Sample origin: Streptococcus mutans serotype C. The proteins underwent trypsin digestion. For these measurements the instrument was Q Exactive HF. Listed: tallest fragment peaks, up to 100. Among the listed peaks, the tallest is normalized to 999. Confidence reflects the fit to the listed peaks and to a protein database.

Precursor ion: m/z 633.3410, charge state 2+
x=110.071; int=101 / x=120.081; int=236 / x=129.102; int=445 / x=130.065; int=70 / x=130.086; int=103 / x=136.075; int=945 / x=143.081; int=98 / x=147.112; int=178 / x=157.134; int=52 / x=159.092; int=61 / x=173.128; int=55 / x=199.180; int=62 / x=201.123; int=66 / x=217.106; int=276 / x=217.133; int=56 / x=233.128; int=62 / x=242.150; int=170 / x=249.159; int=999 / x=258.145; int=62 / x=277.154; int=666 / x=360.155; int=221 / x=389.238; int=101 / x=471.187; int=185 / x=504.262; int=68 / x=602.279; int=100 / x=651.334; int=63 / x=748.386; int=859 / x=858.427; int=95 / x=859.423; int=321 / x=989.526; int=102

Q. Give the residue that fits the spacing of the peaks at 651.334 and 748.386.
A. Observed 97.052, residue mass 97.053, matched to proline (P).

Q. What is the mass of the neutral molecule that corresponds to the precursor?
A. Neutral mass = 2 × (m/z − 1.00728) = 1264.667 Da.

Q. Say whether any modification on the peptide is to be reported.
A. No modification to report.

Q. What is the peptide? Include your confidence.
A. {"YLIQPFDLEK": "very strong"}

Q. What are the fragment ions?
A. 249.159 a2, 136.075 imm. Y, 748.386 y6, 277.154 b2, 129.102 y1-H2O, 859.423 b7-H2O, 120.081 imm. F, 360.155 internal PFD, 147.112 y1, 242.150 internal IQ, 130.086 y1-NH3, 989.526 y8, 389.238 y3, 602.279 internal PFDLE, 858.427 y7-H2O, 504.262 y4, 651.334 y5, 258.145 y2-H2O

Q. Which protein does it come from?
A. Surfactin synthetase (bacA2, Q8DTJ7), residues 702 to 711.

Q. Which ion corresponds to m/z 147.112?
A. m/z 147.112 is identified as y1, representing the last residue (K), charge 1+.

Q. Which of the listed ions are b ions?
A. b2.

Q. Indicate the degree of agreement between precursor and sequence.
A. Theoretical m/z = 633.3424, thus error = -2.3 ppm.